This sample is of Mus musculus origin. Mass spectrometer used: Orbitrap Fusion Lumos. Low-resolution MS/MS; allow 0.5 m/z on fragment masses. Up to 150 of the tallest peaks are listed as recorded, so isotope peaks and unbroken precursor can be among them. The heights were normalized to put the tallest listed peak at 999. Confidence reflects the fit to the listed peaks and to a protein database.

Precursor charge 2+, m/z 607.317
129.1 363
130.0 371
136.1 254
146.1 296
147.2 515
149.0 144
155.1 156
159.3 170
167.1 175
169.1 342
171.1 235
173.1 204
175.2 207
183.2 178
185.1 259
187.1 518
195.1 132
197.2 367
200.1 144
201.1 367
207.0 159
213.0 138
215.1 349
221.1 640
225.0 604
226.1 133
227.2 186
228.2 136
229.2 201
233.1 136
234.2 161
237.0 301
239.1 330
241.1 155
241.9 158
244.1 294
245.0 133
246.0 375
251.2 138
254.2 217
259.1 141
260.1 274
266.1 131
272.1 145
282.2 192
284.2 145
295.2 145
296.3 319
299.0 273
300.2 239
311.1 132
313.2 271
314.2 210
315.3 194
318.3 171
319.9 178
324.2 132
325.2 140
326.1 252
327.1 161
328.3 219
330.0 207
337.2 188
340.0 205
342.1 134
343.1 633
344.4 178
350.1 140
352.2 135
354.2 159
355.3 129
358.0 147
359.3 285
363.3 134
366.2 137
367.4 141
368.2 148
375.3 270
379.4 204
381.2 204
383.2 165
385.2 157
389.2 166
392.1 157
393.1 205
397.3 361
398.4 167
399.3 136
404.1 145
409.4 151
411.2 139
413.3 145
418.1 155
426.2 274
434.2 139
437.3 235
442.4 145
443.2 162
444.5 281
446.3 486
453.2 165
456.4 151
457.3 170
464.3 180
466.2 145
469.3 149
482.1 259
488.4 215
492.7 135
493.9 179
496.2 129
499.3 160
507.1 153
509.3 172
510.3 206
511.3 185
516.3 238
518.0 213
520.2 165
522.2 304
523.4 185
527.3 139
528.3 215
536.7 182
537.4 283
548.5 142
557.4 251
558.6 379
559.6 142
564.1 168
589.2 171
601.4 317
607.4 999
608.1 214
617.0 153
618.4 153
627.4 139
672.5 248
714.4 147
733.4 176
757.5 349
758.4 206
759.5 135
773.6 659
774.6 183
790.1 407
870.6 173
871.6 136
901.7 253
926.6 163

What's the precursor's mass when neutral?
It comes to 1212.619 Da, via (m/z − 1.00728) × 2.

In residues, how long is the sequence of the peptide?
Its length is 10 residues.

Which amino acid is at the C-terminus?
Lysine [K].

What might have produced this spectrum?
{"T[Phospho]MQTLLSLVK": "99%"}

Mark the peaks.
ion	m/z
y1	147.2
b2-H3PO4	215.1
y2	246.0
b2	313.2
b3-H3PO4	343.1
y3	359.3
y4	446.3
parent-H3PO4++	558.6
y6	672.5
b7-H3PO4	757.5
b7-H3PO4 isotope	758.4
y7	773.6
y7 isotope	774.6
y8	901.7

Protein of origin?
Hypoxanthine-guanine phosphoribosyltransferase (Hprt1, P00493), residues 142 to 151.

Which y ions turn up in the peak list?
y1, y2, y3, y4, y6, y7 and y8.